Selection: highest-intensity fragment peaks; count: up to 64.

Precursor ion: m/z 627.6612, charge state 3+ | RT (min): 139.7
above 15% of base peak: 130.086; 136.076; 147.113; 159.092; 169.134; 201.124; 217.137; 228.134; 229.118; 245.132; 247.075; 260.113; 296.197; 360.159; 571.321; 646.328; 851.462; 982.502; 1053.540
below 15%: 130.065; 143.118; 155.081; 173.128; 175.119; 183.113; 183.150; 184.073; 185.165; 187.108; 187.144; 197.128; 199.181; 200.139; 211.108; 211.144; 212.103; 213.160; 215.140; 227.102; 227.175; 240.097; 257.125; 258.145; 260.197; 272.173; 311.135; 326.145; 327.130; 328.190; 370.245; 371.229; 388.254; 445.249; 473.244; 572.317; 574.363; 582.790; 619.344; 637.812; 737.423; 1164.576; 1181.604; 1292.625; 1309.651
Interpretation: LMDLVQQAMNYK[Carboxymethyl]QLK [0.75]
Neutral mass: 1879.962 Da
Assigned peaks:
- y(1), 147.113
- y(2), 260.197
- y(3), 388.254
- y(4), 574.363
- y(5), 737.423
- y(6), 851.462
- y(7), 982.502
- y(8), 1053.540
- y(9), 1181.604
- y(10), 1309.651
- b(2), 245.132
- b(3), 360.159
- b(4), 473.244
- b(5), 572.317
- y(1)-NH3, 130.086
- y(3)-H2O, 370.245
- y(3)-NH3, 371.229
- y(9)-NH3, 1164.576
- y(9)-NH3(2+), 582.790
- y(10)-NH3, 1292.625
- a(2), 217.137
- a(4), 445.249
- imm. Y, 136.076

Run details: The study's record names Caenorhabditis elegans and Homo sapiens. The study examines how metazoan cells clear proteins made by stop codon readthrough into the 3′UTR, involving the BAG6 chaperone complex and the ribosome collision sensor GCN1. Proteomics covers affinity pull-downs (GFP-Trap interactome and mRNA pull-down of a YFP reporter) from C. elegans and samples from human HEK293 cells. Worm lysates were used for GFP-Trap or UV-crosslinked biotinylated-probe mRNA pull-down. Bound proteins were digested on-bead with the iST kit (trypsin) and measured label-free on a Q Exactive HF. Digestion enzyme: trypsin. The instrument in this experiment was Q Exactive HF; ions were fragmented by HCD.